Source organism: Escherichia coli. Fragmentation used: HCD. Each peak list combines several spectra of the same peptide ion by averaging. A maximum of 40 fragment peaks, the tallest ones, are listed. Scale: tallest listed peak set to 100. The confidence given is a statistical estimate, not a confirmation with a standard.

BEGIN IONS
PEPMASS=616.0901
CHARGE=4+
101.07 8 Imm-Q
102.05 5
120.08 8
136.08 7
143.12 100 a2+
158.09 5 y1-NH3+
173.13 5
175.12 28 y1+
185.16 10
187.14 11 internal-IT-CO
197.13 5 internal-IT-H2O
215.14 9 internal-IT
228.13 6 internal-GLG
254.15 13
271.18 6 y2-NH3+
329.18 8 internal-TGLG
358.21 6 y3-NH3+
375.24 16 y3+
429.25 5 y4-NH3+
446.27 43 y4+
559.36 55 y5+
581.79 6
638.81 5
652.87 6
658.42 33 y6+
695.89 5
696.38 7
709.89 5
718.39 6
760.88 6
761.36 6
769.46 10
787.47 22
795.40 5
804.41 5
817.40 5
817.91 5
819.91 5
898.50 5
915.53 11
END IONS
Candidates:
1. AVITGLGIVSSIGNNQQEVLASLR, carrying a sodium ion in place of a proton (+21.982 Da) at an undetermined site - possible